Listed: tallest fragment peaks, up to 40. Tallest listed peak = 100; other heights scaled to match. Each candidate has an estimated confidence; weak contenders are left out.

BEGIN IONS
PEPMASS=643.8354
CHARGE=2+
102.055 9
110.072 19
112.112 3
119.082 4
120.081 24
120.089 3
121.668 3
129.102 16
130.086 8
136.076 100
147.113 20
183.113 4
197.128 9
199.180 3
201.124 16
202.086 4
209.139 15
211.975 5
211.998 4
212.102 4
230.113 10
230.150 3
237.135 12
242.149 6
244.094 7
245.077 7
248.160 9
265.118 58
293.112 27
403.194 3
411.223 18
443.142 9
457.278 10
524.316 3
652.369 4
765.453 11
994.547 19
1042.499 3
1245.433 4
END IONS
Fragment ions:
| m/z | ion |
|---|---|
| 102.055 | immonium E |
| 129.102 | y1-H2O+ |
| 130.086 | y1-NH3+ |
| 136.076 | immonium Y |
| 147.113 | y1+ |
| 212.102 | internal TQ-H2O |
| 230.113 | internal TQ |
| 230.150 | y2-H2O+ |
| 242.149 | internal QI |
| 248.160 | y2+ |
| 265.118 | a2+ |
| 293.112 | b2+ |
| 411.223 | y3+ |
| 524.316 | y4+ |
| 652.369 | y5+ |
| 765.453 | y6+ |
| 994.547 | y8+ |
Interpretation: YETQIQLYTK [confident, 99%]
Monoisotopic mass: 1285.6554 Da; Matched intensity: 66%; Bonds covered: 7 of 9; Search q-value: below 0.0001; Protein match: ATP-dependent helicase/nuclease subunit A (addA, P23478); Location: 1197-1206; Neutral mass: 1285.656 Da

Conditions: Sampled organism(s): Bacillus subtilis subsp. subtilis str. 168. Sample conditions: strain: 168. The digesting enzyme was trypsin. Tandem mass spectra were obtained on Q Exactive.